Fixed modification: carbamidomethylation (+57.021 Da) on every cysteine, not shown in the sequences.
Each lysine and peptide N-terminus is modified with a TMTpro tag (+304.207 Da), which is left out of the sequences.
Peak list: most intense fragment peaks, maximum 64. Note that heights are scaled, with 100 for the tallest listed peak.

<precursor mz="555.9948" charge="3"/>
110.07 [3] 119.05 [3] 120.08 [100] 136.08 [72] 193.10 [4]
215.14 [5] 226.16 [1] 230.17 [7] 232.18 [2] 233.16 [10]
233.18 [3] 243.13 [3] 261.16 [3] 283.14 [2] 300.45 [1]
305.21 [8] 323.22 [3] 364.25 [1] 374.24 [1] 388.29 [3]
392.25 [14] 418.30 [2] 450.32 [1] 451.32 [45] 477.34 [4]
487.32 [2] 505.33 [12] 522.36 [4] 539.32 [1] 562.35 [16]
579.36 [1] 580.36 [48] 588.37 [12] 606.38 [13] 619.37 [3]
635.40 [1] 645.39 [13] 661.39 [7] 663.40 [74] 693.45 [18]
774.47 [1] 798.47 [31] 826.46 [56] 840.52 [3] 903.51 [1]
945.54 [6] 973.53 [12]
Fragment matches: 451.32 (y1); 226.16 (y1^2); 580.36 (y2); 693.45 (y3); 840.52 (y4); 392.25 (b1); 505.33 (b2); 606.38 (b3); 663.40 (b4); 826.46 (b5); 973.53 (b6); 562.35 (y2-H2O); 487.32 (b2-H2O); 588.37 (b3-H2O); 645.39 (b4-H2O); 364.25 (a1); 477.34 (a2); 635.40 (a4); 798.47 (a5); 945.54 (a6); 215.14 (internal IT); 233.16 (internal FL-CO); 243.13 (internal LE); 261.16 (internal FL); 120.08 (imm(F)); 136.08 (imm(Y)); 305.21 (intact tag)
Proposed sequence: SITGYFLEK (almost certain, 99%)
PTMs: only the fixed ones
Molecular formula: C66[13C]14H126N12[15N]4O21
Matched intensity: 91%
Bond coverage: 8 of 8
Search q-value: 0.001
Protein: Titin (TTN, Q8WZ42)
Protein's organism: Homo sapiens
Neutral mass: 1664.963 Da
Order not shown by the fragments: none

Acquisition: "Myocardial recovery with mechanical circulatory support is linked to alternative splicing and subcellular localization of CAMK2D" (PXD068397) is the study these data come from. The specimen is from Homo sapiens. Peptides were produced with trypsin as the protease. The instrument was Q Exactive HF-X. Multiply charged fragments may be listed at their singly charged m/z, since the data were charge-deconvoluted.